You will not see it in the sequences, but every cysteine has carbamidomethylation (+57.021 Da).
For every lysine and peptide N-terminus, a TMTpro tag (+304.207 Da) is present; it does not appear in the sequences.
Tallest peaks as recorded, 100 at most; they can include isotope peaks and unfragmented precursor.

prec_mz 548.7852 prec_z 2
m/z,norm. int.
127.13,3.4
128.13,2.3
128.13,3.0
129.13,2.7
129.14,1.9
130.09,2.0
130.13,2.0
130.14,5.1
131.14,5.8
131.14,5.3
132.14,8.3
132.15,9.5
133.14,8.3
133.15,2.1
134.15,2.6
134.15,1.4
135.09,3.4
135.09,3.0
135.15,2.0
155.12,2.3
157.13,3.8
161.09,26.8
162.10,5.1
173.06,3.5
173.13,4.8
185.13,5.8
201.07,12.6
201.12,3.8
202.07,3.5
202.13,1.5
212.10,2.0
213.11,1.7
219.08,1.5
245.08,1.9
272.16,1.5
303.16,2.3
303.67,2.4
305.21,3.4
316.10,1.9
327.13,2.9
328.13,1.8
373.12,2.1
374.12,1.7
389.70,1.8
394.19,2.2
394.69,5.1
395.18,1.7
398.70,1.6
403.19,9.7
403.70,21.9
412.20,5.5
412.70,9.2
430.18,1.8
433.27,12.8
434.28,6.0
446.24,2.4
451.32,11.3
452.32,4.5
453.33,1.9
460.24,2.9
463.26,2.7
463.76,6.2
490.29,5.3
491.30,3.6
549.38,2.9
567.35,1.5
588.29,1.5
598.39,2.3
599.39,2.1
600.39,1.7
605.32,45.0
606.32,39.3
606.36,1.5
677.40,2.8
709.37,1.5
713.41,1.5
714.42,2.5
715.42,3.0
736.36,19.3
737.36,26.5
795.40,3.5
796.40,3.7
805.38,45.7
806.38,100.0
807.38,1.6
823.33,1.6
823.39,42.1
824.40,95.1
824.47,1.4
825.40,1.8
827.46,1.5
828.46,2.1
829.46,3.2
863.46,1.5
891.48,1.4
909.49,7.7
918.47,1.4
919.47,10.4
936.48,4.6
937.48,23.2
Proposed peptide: QGDMSLAA (very high, 98%)
Molecular formula: C39[13C]7H78N10[15N]2O16S; Theoretical neutral mass: 1095.5555 Da; Precursor error: +0.3 ppm; Intensity explained: 37%; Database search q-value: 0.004; Protein's organism: Mus musculus; Precursor neutral mass: 1095.556 Da; Order not shown by the fragments: none
Ion assignments:
* 127.13 = reporter ion
* 128.13 = reporter ion
* 128.13 = reporter ion
* 129.13 = reporter ion
* 129.14 = reporter ion
* 130.13 = reporter ion
* 130.14 = reporter ion
* 131.14 = reporter ion
* 131.14 = reporter ion
* 132.14 = reporter ion
* 132.15 = reporter ion
* 133.14 = reporter ion
* 133.15 = reporter ion
* 134.15 = reporter ion
* 134.15 = reporter ion
* 135.15 = reporter ion
* 161.09 = y2
* 162.10 = y2 iso1
* 272.16 = int SLA
* 305.21 = tag ion
* 433.27 = b1
* 434.28 = b1 iso1
* 490.29 = b2
* 491.30 = b2 iso1
* 588.29 = b3-NH3
* 605.32 = b3
* 736.36 = b4
* 795.40 = a5
* 805.38 = b5-H2O
* 823.39 = b5
* 918.47 = b6-H2O
* 936.48 = b6

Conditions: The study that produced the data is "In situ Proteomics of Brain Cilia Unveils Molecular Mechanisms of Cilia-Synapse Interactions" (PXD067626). Origin (species): Mus musculus. Sample conditions: extract: streptavidin-enriched biotinylated proteins; fraction: fraction 1. Proteins were digested with trypsin. Fragmentation | HCD.